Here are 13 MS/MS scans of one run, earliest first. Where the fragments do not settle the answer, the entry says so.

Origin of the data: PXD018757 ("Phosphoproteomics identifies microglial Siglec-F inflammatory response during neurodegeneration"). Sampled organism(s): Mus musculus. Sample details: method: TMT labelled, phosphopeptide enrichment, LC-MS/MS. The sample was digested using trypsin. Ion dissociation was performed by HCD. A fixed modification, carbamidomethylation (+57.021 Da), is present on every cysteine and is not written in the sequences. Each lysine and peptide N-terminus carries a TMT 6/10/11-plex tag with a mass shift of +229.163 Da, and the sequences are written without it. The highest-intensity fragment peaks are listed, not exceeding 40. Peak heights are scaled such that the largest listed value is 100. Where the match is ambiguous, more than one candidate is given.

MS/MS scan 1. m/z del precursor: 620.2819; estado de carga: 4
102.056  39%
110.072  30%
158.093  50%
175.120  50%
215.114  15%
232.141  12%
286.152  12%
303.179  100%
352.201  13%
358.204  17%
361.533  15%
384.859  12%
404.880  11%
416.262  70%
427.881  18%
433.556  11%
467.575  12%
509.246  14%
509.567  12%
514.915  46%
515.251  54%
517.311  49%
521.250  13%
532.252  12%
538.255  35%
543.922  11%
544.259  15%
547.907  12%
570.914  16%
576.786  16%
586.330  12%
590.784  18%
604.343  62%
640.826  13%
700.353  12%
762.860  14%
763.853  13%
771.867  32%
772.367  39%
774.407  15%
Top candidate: RNS[Phospho]YRGHESEDSM[Oxidation]STLAGR
Estimated probability: 80%
Next best: RNSYRGHES[Phospho]EDSM[Oxidation]STLAGR (5%); none of these (15%)
The peaks do not settle the modification site.
What each peak is (top candidate): 102.056 is imm(E), 110.072 is imm(H), 158.093 is y1-NH3, 175.120 is y1, 215.114 is y2-NH3, 232.141 is y2, 286.152 is y3-NH3, 303.179 is y3, 416.262 is y4, 517.311 is y5, 586.330 is y6-H2O, 590.784 is b7++, 604.343 is y6, 771.867 is b11-H3PO4++, 772.367 is b11-H3PO4++ isotope

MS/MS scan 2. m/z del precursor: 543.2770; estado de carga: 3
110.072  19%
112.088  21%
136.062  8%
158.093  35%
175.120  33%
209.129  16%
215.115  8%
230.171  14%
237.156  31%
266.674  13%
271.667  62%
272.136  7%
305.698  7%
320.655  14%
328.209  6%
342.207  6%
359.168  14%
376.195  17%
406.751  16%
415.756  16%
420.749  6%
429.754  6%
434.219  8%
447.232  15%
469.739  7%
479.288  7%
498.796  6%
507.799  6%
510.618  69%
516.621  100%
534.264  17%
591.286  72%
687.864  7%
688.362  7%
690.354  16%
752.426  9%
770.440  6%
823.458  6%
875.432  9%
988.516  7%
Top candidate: SRS[Phospho]LGGAVGSASGGR
Estimated probability: 95%
Theoretical neutral mass: 1626.8042 Da
Precursor error: +3.1 ppm
What each peak is: 112.088 is imm(R-NH3), 158.093 is y1-NH3, 175.120 is y1, 215.115 is y2-NH3, 230.171 is intact tag, 237.156 is b2++, 271.667 is b3-H3PO4++, 272.136 is y3-NH3, 320.655 is b3++, 328.209 is b4-H3PO4++, 359.168 is y4-NH3, 376.195 is y4, 420.749 is b7-H3PO4++, 434.219 is b6++, 447.232 is y5, 469.739 is b7++, 498.796 is b9-H3PO4++, 510.618 is prec-H3PO4+++, 534.264 is y6, 591.286 is y7, 690.354 is y8, 875.432 is y11, 988.516 is y12

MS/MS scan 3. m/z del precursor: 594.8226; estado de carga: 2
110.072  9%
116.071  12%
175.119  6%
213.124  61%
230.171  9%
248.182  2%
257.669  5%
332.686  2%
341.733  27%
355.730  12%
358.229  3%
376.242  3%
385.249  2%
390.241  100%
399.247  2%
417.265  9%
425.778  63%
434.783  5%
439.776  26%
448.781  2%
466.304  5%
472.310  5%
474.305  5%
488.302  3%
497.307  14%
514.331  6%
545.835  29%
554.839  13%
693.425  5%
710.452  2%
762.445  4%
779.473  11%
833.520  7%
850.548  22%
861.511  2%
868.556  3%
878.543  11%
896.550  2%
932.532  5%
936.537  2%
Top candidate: QRPVS[Phospho]VPP
Estimated probability: 99%
Theoretical neutral mass: 1187.6267 Da
Precursor error: +3.3 ppm
What each peak is: 116.071 is y1, 213.124 is y2, 230.171 is intact tag, 355.730 is b4++, 358.229 is b1, 390.241 is b5-H3PO4++, 439.776 is b6-H3PO4++, 488.302 is b7-H3PO4++, 497.307 is b2-NH3, 514.331 is b2, 545.835 is prec-H3PO4++, 693.425 is b4-NH3, 710.452 is b4, 779.473 is b5-H3PO4, 878.543 is b6-H3PO4

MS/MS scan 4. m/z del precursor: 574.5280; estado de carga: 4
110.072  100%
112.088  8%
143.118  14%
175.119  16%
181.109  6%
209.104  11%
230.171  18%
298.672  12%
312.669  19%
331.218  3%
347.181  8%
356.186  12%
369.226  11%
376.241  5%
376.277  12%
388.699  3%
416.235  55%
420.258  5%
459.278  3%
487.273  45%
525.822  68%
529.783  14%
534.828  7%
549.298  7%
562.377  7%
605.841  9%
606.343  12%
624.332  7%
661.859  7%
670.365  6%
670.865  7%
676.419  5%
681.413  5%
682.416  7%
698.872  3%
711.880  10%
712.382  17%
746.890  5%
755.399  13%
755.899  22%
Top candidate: ADAHSM[Oxidation]ELEEKTHS[Phospho]R
Estimated probability: 65%
Next best: ADAHSM[Oxidation]ELEEKT[Phospho]HSR (35%)
The peaks do not settle the modification site.
What each peak is (top candidate): 110.072 is imm(H), 112.088 is imm(R-NH3), 175.119 is y1, 181.109 is int(AH-CO), 209.104 is int(AH), 230.171 is intact tag, 312.669 is b4++, 347.181 is b5-H2O++, 356.186 is b5++, 416.235 is b2, 420.258 is y5-H3PO4++, 459.278 is a3, 487.273 is b3, 549.298 is y7-H3PO4++, 605.841 is y8-H3PO4++, 606.343 is y8-H3PO4++ isotope, 624.332 is b4, 670.365 is y9-H3PO4++, 670.865 is y9-H3PO4++ isotope

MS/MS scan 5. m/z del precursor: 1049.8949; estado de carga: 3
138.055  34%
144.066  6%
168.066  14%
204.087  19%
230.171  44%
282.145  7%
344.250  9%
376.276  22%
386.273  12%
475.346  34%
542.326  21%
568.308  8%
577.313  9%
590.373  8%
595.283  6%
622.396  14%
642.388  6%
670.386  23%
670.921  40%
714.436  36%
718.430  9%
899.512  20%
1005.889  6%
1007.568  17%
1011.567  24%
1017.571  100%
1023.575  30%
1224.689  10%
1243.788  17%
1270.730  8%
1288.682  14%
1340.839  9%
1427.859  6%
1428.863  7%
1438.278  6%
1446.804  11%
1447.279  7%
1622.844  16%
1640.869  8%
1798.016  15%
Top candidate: RSS[Phospho]QPSPTTVPASDSPPAKQDVK
Estimated probability: 40%
Next best: RSSQPS[Phospho]PTTVPASDSPPAKQDVK (25%); RS[Phospho]SQPSPTTVPASDSPPAKQDVK (20%)
The peaks do not settle the modification site.
What each peak is (top candidate): 230.171 is intact tag, 282.145 is int(PSP), 376.276 is y1, 386.273 is b1, 475.346 is y2, 542.326 is b3-H3PO4, 577.313 is b9-H3PO4++, 590.373 is y3, 622.396 is y7++, 670.386 is b4-H3PO4, 670.921 is y8++, 714.436 is y9++, 718.430 is y4, 899.512 is y13++, 1243.788 is y7, 1340.839 is y8, 1427.859 is y9, 1428.863 is y9 isotope, 1622.844 is b14-H3PO4, 1798.016 is y13

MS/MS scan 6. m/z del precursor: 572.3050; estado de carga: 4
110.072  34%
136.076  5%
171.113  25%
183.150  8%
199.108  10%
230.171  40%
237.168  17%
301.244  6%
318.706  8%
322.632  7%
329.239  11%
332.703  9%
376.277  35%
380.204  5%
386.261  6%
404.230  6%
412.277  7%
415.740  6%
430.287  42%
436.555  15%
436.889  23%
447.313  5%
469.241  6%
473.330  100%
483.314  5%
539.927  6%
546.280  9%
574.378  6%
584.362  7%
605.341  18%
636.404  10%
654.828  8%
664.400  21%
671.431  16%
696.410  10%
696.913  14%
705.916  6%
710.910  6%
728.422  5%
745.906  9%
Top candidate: VTPHPS[Phospho]PRGS[Phospho]PLPTPK
Estimated probability: 99%
Theoretical neutral mass: 2285.1740 Da
Precursor error: +7.4 ppm
What each peak is: 110.072 is imm(H), 171.113 is int(TP-CO), 199.108 is int(TP), 230.171 is intact tag, 237.168 is y2++, 301.244 is a1, 329.239 is b1, 332.703 is b4++, 376.277 is y1, 412.277 is b2-H2O, 415.740 is b6-H3PO4++, 430.287 is b2, 473.330 is y2, 574.378 is y3, 636.404 is a4, 664.400 is b4, 671.431 is y4

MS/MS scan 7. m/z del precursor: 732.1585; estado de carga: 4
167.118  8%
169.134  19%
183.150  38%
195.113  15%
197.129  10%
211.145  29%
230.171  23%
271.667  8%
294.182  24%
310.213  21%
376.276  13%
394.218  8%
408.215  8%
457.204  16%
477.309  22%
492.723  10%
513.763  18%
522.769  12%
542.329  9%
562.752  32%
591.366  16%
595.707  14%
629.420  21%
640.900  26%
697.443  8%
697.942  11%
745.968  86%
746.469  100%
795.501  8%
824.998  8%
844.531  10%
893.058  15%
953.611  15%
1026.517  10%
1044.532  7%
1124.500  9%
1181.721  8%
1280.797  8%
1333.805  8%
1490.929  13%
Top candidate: RSS[Phospho]SGEAGTPPVPIVVEPARPGVK
Estimated probability: 50%
Next best: RS[Phospho]SSGEAGTPPVPIVVEPARPGVK (40%)
The peaks do not settle the modification site.
What each peak is (top candidate): 167.118 is int(PP-CO), 169.134 is int(PV-CO), 183.150 is int(PI-CO), 195.113 is int(PP), 197.129 is int(PV), 211.145 is int(PI), 230.171 is intact tag, 271.667 is b3-H3PO4++, 294.182 is int(PPV), 310.213 is int(VPI), 376.276 is y1, 408.215 is b6-H3PO4++, 457.204 is b6++, 477.309 is y7++, 492.723 is b7++, 522.769 is b9-H3PO4++, 542.329 is b3-H3PO4, 562.752 is b9-H2O++, 591.366 is y9++, 629.420 is y4, 640.900 is y10++, 697.443 is y11++, 697.942 is y11++ isotope, 745.968 is y12++, 746.469 is y12++ isotope, 795.501 is y13++, 953.611 is y7, 1026.517 is b18-H2O++, 1044.532 is b9-H3PO4, 1124.500 is b9-H2O, 1181.721 is y9, 1280.797 is y10, 1490.929 is y12

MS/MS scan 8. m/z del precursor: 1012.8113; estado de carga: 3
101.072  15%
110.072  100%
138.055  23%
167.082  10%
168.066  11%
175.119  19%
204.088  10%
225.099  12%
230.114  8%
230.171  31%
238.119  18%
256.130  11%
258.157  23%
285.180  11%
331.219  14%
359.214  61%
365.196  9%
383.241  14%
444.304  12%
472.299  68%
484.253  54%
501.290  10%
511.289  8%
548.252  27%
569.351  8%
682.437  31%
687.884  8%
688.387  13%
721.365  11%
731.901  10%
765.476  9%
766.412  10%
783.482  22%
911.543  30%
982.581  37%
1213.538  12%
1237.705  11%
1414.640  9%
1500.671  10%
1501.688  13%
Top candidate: ELPLTQAPSAHSSITSGSCPGT[Phospho]PEM[Oxidation]R
Estimated probability: 45%
Next best: ELPLTQAPSAHSSITS[Phospho]GSCPGTPEM[Oxidation]R (15%); ELPLTQAPSAHSSITSGS[Phospho]CPGTPEM[Oxidation]R (10%); ELPLTQAPSAHSSIT[Phospho]SGSCPGTPEM[Oxidation]R (5%); none of these (25%)
The peaks do not settle the modification site.
What each peak is (top candidate): 101.072 is imm(Q), 110.072 is imm(H), 175.119 is y1, 225.099 is int(HS), 230.114 is int(TQ), 230.171 is intact tag, 238.119 is int(APS-H2O), 256.130 is int(APS), 258.157 is y2-CH4SO, 331.219 is a1, 359.214 is b1, 444.304 is a2, 472.299 is b2, 484.253 is y4-CH4SO, 511.289 is int(PLTQA), 548.252 is y4, 569.351 is b3, 682.437 is b4, 687.884 is b11++, 688.387 is b11++ isotope, 765.476 is b5-H2O, 783.482 is b5, 911.543 is b6, 982.581 is b7, 1237.705 is b10

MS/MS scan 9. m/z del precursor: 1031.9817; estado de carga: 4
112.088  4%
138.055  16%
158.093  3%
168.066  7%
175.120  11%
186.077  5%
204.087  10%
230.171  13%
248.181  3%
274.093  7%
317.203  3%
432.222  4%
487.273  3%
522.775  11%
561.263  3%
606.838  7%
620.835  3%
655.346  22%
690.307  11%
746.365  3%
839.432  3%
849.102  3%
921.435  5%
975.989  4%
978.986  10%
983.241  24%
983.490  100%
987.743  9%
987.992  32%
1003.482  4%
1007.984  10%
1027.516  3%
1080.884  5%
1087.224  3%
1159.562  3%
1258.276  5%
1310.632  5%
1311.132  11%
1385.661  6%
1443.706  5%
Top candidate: SGGGSGGGAARPVS[Phospho]PS[Phospho]PSVLSEGRNEPELQLDEEQER
Estimated probability: 40%
Next best: SGGGSGGGAARPVS[Phospho]PSPSVLS[Phospho]EGRNEPELQLDEEQER (35%); SGGGSGGGAARPVS[Phospho]PSPS[Phospho]VLSEGRNEPELQLDEEQER (10%)
The peaks do not settle the modification site.
What each peak is (top candidate): 112.088 is imm(R-NH3), 158.093 is y1-NH3, 175.120 is y1, 230.171 is intact tag, 317.203 is b1, 432.222 is y3, 522.775 is b11++, 561.263 is y4, 620.835 is b13++, 655.346 is b14-H3PO4++, 690.307 is y5, 746.365 is b8, 921.435 is y15++, 1027.516 is b11-NH3, 1159.562 is y9, 1310.632 is y23-H3PO4++, 1311.132 is y23-H3PO4++ isotope, 1385.661 is y11

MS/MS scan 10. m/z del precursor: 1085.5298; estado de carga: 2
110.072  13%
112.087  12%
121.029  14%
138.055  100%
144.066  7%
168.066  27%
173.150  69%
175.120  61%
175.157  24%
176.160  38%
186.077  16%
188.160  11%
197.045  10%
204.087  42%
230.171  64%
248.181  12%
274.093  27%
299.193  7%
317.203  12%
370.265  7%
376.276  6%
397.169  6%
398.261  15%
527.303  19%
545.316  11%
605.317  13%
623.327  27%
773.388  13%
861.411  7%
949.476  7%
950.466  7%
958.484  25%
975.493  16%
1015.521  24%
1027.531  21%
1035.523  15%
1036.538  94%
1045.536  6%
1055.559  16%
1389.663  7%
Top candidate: S[Phospho]VEGPGGLEPSLDEYRR
Estimated probability: 50%
Next best: SVEGPGGLEPS[Phospho]LDEYRR (40%)
The peaks do not settle the modification site.
What each peak is (top candidate): 112.087 is imm(R-NH3), 175.120 is y1, 230.171 is intact tag, 397.169 is b1, 398.261 is b2-H3PO4, 527.303 is b3-H3PO4, 605.317 is y4-H2O, 623.327 is y4, 773.388 is y14++, 949.476 is b16-H3PO4++, 1035.523 is y8, 1036.538 is prec-H3PO4++

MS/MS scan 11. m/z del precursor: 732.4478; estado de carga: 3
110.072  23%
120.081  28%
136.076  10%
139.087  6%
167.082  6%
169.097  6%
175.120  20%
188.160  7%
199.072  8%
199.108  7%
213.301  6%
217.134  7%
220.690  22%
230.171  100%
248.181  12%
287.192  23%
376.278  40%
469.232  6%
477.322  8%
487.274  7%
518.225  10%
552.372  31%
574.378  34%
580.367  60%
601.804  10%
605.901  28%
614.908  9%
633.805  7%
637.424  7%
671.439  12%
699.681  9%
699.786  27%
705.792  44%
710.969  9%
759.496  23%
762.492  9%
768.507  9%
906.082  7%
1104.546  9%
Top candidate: GPPVPPLPKVT[Phospho]PTK
Estimated probability: 99%
Theoretical neutral mass: 2194.3099 Da
Precursor error: +5.3 ppm
What each peak is: 230.171 is intact tag, 287.192 is b1, 376.278 is y1, 477.322 is y2, 552.372 is a4, 574.378 is y3, 580.367 is b4, 605.901 is y7-H3PO4++, 671.439 is b9++, 699.786 is prec-H3PO4+++, 710.969 is y9-H3PO4++, 759.496 is y10-H3PO4++, 762.492 is b11-H3PO4++, 906.082 is y13-H3PO4++

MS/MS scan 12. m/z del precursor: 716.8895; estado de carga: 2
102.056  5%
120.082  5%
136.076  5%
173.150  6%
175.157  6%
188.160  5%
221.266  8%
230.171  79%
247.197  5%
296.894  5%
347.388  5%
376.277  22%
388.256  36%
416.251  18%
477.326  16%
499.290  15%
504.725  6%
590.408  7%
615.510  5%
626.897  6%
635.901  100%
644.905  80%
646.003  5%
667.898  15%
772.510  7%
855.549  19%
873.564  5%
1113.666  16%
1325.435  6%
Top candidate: WM[Oxidation]LS[Phospho]LTK
Estimated probability: 99%
Theoretical neutral mass: 1431.7603 Da
Precursor error: +2.9 ppm
What each peak is: 230.171 is intact tag, 376.277 is y1, 388.256 is a1, 416.251 is b1, 477.326 is y2, 499.290 is b2-CH4SO, 590.408 is y3, 667.898 is prec-H3PO4++, 772.510 is y5-H3PO4

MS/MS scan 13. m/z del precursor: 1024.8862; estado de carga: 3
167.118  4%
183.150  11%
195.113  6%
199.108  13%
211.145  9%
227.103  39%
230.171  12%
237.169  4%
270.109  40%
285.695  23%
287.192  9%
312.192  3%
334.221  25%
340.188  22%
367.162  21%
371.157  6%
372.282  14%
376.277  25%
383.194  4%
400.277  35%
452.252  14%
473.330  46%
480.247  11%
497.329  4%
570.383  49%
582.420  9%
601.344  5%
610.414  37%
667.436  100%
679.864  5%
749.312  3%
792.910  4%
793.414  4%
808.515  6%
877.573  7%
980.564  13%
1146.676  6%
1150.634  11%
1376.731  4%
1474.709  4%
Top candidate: GIPLPTGDTS[Phospho]PEPELLPGDPLPPPK
Estimated probability: 80%
Next best: GIPLPTGDT[Phospho]SPEPELLPGDPLPPPK (20%)
The peaks do not settle the modification site.
What each peak is (top candidate): 167.118 is int(PP-CO), 183.150 is int(IP-CO), 195.113 is int(PP), 199.108 is int(PT), 211.145 is int(IP), 227.103 is int(PE), 230.171 is intact tag, 237.169 is y2++, 270.109 is int(PGD), 285.695 is y3++, 287.192 is b1, 312.192 is int(LPT), 334.221 is y4++, 340.188 is int(PEL), 367.162 is int(PGDP), 371.157 is int(PTGD), 372.282 is a2, 376.277 is y1, 383.194 is int(LPGD), 400.277 is b2, 473.330 is y2, 480.247 is int(PGDPL), 497.329 is b3, 570.383 is y3, 582.420 is a4, 610.414 is b4, 667.436 is y4, 808.515 is b6, 877.573 is y6, 980.564 is b8, 1146.676 is y9, 1150.634 is b10-H3PO4, 1376.731 is b12-H3PO4, 1474.709 is b12